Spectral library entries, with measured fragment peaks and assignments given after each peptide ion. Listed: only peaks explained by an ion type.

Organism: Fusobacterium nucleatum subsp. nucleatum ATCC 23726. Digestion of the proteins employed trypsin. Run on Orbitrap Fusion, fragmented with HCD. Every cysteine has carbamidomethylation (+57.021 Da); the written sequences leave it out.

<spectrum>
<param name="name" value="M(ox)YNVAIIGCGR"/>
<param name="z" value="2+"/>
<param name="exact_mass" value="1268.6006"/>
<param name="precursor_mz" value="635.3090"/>
<mz>133.043 136.074 158.091 171.113 175.118 186.124 199.181 214.119 215.112 227.174 232.139 247.108 278.114 283.111 285.155 311.106 361.151 375.148 377.185 392.173 397.150 398.241 407.137 408.125 425.150 449.193 460.217 496.222 524.219 531.254 545.252 562.278 658.337 675.362 746.399 845.469 942.484 959.511 1122.572</mz>
<intensity>15 42 22 29 55 44 23 36 29 16 56 121 28 494 50 438 125 38 18 35 19 29 31 55 339 420 60 81 125 24 61 483 19 457 999 393 61 446 70</intensity>
<ann>"immonium C(cam)" "immonium Y" "y1-NH3" "internal-VA" "y1" "internal-NV-CO" "internal-II-CO" "internal-NV" "y2-NH3" "internal-II" "y2" "b2-CH4SO" "internal-YN" "a2" "internal-NVA" "b2" "b3-CH4SO" "y3-NH3" "internal-YNV" "y3" "a3" "internal-NVAI" "b3-H2O" "b3-NH3" "b3" "y4" "b4-CH4SO" "a4" "b4" "b5-CH4SO" "y5-NH3" "y5" "y6-NH3" "y6" "y7" "y8" "y9-NH3" "y9" "y10"</ann>
</spectrum>
Reliability: 99%

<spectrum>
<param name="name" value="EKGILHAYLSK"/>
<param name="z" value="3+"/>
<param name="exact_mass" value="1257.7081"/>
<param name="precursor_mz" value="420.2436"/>
<mz>129.102 130.086 136.076 147.113 216.134 234.145 240.135 258.144 297.157 322.188 330.696 347.231 359.699 366.216 372.168 410.242 416.240 501.296 510.294 523.323 581.331 660.389 718.389 731.421 831.469 894.483</mz>
<intensity>999 213 283 242 95 276 195 29 50 49 120 99 145 73 74 108 61 50 119 70 173 51 118 48 40 44</intensity>
<ann>"y1-H2O" "y1-NH3" "immonium Y" "y1" "y2-H2O" "y2" "b2-H2O" "b2" "b3-H2O" "internal-LHA" "b6-H2O^2+" "y3" "y6^2+" "b7-H2O^2+" "internal-HAY" "b4-H2O" "y7^2+" "y9^2+" "y4" "b5-H2O" "y5" "b6-H2O" "y6" "b7-H2O" "y7" "b8-H2O"</ann>
</spectrum>
Reliability: 99%

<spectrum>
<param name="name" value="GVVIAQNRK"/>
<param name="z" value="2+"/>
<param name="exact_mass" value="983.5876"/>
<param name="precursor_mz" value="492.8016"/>
<mz>129.102 157.096 185.130 185.164 213.159 256.166 308.679 365.223 369.249 400.230 414.756 545.317 599.328 616.355 712.414 729.439 828.505</mz>
<intensity>433 300 32 192 79 391 86 202 33 32 164 224 101 999 57 603 301</intensity>
<ann>"a2" "b2" "internal-IA" "internal-VI-CO" "internal-VI" "b3" "y5^2+" "y6^2+" "b4" "y3-NH3" "y7^2+" "y4" "y5-NH3" "y5" "y6-NH3" "y6" "y7"</ann>
</spectrum>
Reliability: 99%

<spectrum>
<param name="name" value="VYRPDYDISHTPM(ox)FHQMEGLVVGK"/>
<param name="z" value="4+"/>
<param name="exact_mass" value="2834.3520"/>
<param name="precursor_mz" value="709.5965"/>
<mz>186.123 204.134 235.146 303.203 402.271 419.238 455.210 614.791 623.797 631.319 665.321 668.643 674.320 705.348 705.596 712.327 744.870 774.345 795.391 796.377 832.454 909.411 943.485 960.512 1022.490 1081.525 1091.516 1094.497 1097.570 1109.531 1347.629</mz>
<intensity>115 663 80 376 86 118 108 106 176 263 75 128 279 115 74 76 202 401 172 158 244 999 105 115 241 92 199 90 76 423 72</intensity>
<ann>"y2-H2O" "y2" "a2" "y3" "y4" "b3" "b7^2+" "b10-H2O^2+" "b10^2+" "b5" "b11-H2O^2+" "b16^3+" "b11^2+" "precursor-NH3^4+" "precursor-NH3^4+ M+1" "b17^3+" "y13^2+" "b19^3+" "y14^2+" "b13^2+" "y8" "b7" "y9-NH3" "y9" "b8" "a9" "b9-H2O" "y19-NH3^2+" "y10" "b9" "b11"</ann>
</spectrum>
Reliability: 99%

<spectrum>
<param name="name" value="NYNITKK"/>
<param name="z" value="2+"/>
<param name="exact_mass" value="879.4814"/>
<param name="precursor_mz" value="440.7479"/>
<mz>101.107 129.102 130.086 136.075 147.113 200.140 212.139 215.138 228.134 230.150 250.119 257.198 258.184 261.086 275.208 278.115 311.171 329.184 358.248 376.258 392.158 489.339 586.352 603.384 766.446</mz>
<intensity>36 999 294 970 347 187 76 69 289 435 848 68 49 129 207 309 186 89 81 311 80 156 106 443 194</intensity>
<ann>"immonium K" "y1-H2O" "y1-NH3" "immonium Y" "y1" "internal-NI-CO" "internal-TK-H2O" "internal-IT" "internal-NI" "internal-TK" "a2" "y2-H2O" "y2-NH3" "b2-NH3" "y2" "b2" "internal-NIT-H2O" "internal-NIT" "y3-H2O" "y3" "b3" "y4" "y5-NH3" "y5" "y6"</ann>
</spectrum>
Reliability: 99%

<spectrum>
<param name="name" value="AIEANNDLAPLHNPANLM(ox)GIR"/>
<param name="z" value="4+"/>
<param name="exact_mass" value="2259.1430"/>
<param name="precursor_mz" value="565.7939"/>
<mz>157.134 175.120 183.077 185.129 201.087 230.077 238.118 251.151 252.110 303.176 314.173 345.225 348.204 385.207 415.162 419.242 428.262 444.249 462.248 492.266 499.254 537.799 541.349 569.799 596.274 605.343 613.300 626.331 630.335 642.865 655.393 666.339 674.864 678.385 701.872 710.373 719.386 728.328 766.928 790.410 815.435 823.483 870.449 887.481 937.527 1001.525 1074.590 1138.579 1251.642</mz>
<intensity>999 131 74 445 62 66 60 91 364 58 203 250 214 93 136 64 180 63 382 272 117 140 84 251 87 134 130 58 94 276 363 130 447 172 72 302 334 451 78 96 113 693 67 897 355 370 105 101 57</intensity>
<ann>"a2" "y1" "internal-EA-H2O" "b2" "internal-EA" "internal-ND" "y4-NH3^2+" "internal-LH" "internal-HN" "y5^2+" "b3" "y3" "internal-PLH" "b4" "internal-ANND" "internal-APLH" "y4-CH4SO" "y8^2+" "internal-PLHN" "y4" "b5" "y10-CH4SO^2+" "y5-CH4SO" "y10^2+" "b6-NH3" "y5" "b6" "y11^2+" "b12^2+" "y12-CH4SO^2+" "y6-CH4SO" "y12-NH3^2+" "y12^2+" "y13-CH4SO^2+" "y13-NH3^2+" "y13^2+" "y6" "b7" "y14^2+" "y7" "y15-H2O^2+" "y8-CH4SO" "y8-NH3" "y8" "y9-CH4SO" "y9" "y10-CH4SO" "y10" "y11"</ann>
</spectrum>
Reliability: 99%